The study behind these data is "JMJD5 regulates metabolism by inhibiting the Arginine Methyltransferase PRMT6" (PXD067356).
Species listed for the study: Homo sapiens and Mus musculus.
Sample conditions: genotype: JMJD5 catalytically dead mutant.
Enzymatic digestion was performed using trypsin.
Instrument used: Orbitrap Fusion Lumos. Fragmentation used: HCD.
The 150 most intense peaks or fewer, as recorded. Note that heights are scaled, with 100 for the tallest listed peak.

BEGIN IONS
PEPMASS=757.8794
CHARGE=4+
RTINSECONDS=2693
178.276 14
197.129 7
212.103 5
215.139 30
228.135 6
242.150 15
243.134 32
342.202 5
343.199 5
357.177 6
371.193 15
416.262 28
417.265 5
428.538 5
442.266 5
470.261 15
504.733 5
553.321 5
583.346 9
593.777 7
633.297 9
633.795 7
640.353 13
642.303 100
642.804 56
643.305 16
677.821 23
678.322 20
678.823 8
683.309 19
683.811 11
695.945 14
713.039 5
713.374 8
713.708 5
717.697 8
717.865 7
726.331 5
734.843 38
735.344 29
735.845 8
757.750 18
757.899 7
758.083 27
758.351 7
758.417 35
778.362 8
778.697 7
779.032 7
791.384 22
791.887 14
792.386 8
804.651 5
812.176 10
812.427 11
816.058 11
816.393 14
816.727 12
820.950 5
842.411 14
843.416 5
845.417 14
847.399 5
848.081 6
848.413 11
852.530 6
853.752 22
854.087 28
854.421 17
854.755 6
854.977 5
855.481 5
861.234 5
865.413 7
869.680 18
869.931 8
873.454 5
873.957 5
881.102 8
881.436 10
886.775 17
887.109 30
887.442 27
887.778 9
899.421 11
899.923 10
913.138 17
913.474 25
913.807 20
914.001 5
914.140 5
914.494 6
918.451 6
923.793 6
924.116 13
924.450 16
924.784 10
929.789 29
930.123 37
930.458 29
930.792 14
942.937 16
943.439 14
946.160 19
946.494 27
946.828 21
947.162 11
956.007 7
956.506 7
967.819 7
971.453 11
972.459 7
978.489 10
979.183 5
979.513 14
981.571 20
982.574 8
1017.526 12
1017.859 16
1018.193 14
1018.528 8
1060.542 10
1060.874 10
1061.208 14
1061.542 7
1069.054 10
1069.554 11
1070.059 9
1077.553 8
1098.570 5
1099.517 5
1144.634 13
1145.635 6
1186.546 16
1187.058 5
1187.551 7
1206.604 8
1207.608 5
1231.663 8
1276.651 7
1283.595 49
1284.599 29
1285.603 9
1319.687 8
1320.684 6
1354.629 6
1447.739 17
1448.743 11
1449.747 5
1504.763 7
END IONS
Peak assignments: 642.303 y11²⁺; 642.804 y11²⁺ isotope; 1283.595 y11; 734.843 y13²⁺; 930.123 y24³⁺ isotope; 243.134 internal-IE; 215.139 internal-IE-CO; 887.109 y23³⁺ isotope; 1284.599 y11 isotope; 930.458 y24³⁺ 2nd isotope; 735.344 y13²⁺ isotope; 929.789 y24³⁺; 416.262 y3; 854.087 y22³⁺ isotope; 887.442 y23³⁺ 2nd isotope; 677.821 y12²⁺; 791.384 y14²⁺; 853.752 y22³⁺; 981.571 b9; 678.322 y12²⁺ isotope; 683.309 y18³⁺; 886.775 y23³⁺; 854.421 y22³⁺ 2nd isotope; 1447.739 b13; 643.305 y11²⁺ 2nd isotope; 942.937 y17²⁺; 1186.546 y10; 242.150 b3; 371.193 b4; 470.261 b5; 943.439 y17²⁺ isotope; 816.393 y21³⁺ isotope; 930.792 y24³⁺ 3rd isotope; 842.411 y7; 791.887 y14²⁺ isotope; 640.353 y5; 1144.634 b10; 816.727 y21³⁺ 2nd isotope; 816.058 y21³⁺; 1448.743 b13 isotope; 971.453 y8; 899.421 y16²⁺; 899.923 y16²⁺ isotope; 633.297 y11-H2O²⁺; 583.346 b6; 887.778 y23³⁺ 3rd isotope; 1285.603 y11 2nd isotope; 982.574 b9 isotope; 778.362 y20³⁺; 1231.663 b11; 792.386 y14²⁺ 2nd isotope; 678.823 y12²⁺ 2nd isotope; 735.845 y13²⁺ 2nd isotope; 778.697 y20³⁺ isotope; 633.795 y11-H2O²⁺ isotope; 779.032 y20³⁺ 2nd isotope; 1187.551 y10 isotope; 593.777 y10²⁺; 972.459 y8 isotope; 228.135 internal-LN; 854.755 y22³⁺ 3rd isotope; 1145.635 b10 isotope; 1354.629 y12; 357.177 internal-ELN; 852.530 b8; 428.538 y11³⁺; 343.199 a4; 726.331 y19³⁺; 873.957 b16²⁺ isotope; 847.399 y15-NH3²⁺; 843.416 y7 isotope; 342.202 internal-IEV; 417.265 y3 isotope; 553.321 y4; 442.266 a5; 1099.517 y9; 1449.747 b13 2nd isotope; 873.454 b16²⁺
Best candidate: GAIEVLIREYSSELNAPSQESDSHP(+15.99)RK
Match confidence: toss-up
Alternatives: GAIEVLIREYSSELNAPSQESDSH(+15.99)PRK (long shot)
Neutral mass: 3027.488 Da